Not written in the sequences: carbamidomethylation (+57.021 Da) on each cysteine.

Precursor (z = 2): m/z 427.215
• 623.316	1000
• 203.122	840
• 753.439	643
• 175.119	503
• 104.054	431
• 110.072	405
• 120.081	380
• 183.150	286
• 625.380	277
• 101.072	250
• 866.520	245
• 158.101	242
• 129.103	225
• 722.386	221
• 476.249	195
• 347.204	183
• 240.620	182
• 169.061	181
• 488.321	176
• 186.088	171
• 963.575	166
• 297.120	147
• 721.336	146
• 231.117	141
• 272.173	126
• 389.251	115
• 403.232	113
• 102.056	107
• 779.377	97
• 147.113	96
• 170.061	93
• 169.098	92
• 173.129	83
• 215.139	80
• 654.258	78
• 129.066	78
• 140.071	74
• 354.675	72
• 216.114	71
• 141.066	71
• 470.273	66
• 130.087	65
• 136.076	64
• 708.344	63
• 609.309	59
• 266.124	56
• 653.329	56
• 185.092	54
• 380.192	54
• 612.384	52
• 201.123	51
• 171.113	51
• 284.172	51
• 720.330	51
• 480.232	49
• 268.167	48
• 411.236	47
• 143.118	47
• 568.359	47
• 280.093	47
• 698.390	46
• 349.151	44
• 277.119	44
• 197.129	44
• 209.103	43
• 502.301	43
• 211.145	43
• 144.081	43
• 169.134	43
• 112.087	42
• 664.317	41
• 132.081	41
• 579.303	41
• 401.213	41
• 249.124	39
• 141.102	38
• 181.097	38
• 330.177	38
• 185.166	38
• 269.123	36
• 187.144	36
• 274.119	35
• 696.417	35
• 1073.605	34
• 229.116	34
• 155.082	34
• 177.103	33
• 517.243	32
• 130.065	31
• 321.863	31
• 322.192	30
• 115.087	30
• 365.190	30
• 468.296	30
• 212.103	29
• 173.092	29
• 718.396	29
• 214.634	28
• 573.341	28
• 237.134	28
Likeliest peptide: MVFETAR
Match probability: 0.95
Not ruled out: n/a
Modifications: none
Backbone bonds with an ion: 5 of 6
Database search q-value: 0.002
Protein: Arginine--tRNA ligase (argS3, A0ABY3Z4H3)
Measured neutral mass: 852.415 Da
Order not shown by the fragments: T5-A6
Interpreted peaks: {"102.056": "E immonium", "104.054": "M immonium", "112.087": "R-NH3 immonium", "120.081": "F immonium", "175.119": "y1", "203.122": "a2", "231.117": "b2", "330.177": "y3-NH3", "347.204": "y3", "476.249": "y4", "623.316": "y5", "722.386": "y6"}

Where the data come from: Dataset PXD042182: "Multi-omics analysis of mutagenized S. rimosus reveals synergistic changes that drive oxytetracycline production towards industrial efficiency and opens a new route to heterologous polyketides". Sample: Streptomyces rimosus subsp. rimosus. Conditions of this sample: material: cells. The peptides result from digestion with trypsin. What were the spectra measured on? Q Exactive HF. Where isotope peaks gave a fragment's charge, it was converted to its singly charged m/z.